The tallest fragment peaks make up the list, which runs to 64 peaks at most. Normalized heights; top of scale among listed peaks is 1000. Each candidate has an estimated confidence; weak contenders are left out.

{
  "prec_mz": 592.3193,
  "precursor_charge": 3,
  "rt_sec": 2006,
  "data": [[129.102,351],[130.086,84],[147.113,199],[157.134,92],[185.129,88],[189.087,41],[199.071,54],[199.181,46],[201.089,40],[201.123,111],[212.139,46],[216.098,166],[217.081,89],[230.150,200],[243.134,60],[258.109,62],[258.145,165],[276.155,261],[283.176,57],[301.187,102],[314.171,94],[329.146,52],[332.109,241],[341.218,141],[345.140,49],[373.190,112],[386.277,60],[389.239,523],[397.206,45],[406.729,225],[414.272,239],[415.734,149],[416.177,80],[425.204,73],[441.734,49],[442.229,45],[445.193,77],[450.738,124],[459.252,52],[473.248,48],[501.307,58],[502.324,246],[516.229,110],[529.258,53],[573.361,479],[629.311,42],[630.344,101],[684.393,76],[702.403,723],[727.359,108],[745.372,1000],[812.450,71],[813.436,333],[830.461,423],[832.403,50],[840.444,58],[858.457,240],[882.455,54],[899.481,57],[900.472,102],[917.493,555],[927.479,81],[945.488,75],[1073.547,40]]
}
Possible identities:
1. TKAISEDLSQEAILEK: 99%
Modified residues: none
Chemical formula: C76H131N19O29
Calculated monoisotopic mass: 1773.9360 Da
Measured neutral mass: 1773.936 Da
Ion assignments: [(129.102, "y1-H2O"), (130.086, "y1-NH3"), (147.113, "y1"), (157.134, "internal AI-CO"), (185.129, "internal AI"), (189.087, "internal SE-CO"), (199.071, "internal SE-H2O"), (201.089, "internal EA"), (201.123, "internal IS"), (212.139, "b2-H2O"), (216.098, "internal SQ"), (217.081, "internal SE"), (230.150, "b2"), (243.134, "internal LE"), (258.109, "internal QE"), (258.145, "y2-H2O"), (276.155, "y2"), (283.176, "b3-H2O"), (301.187, "b3"), (314.171, "internal EAI"), (329.146, "internal QEA"), (332.109, "internal SED"), (345.140, "internal SQE"), (373.190, "b7 2+"), (386.277, "a4"), (389.239, "y3"), (406.729, "y7-H2O 2+"), (414.272, "b4"), (415.734, "y7 2+"), (416.177, "internal SQEA"), (442.229, "internal QEAI"), (445.193, "internal ISED"), (450.738, "y8-NH3 2+"), (459.252, "y8 2+"), (473.248, "b9 2+"), (501.307, "b5"), (502.324, "y4"), (573.361, "y5"), (629.311, "y11-NH3 2+"), (630.344, "b6"), (684.393, "y6-H2O"), (702.403, "y6"), (727.359, "b7-H2O"), (745.372, "b7"), (812.450, "y7-H2O"), (813.436, "y7-NH3"), (830.461, "y7"), (840.444, "b8-H2O"), (858.457, "b8"), (899.481, "y8-H2O"), (900.472, "y8-NH3"), (917.493, "y8"), (927.479, "b9-H2O"), (945.488, "b9"), (1073.547, "b10")]

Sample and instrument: Conditions of this sample: run type: standard. Precursors were fragmented using HCD. Sample: chemically synthesised peptides.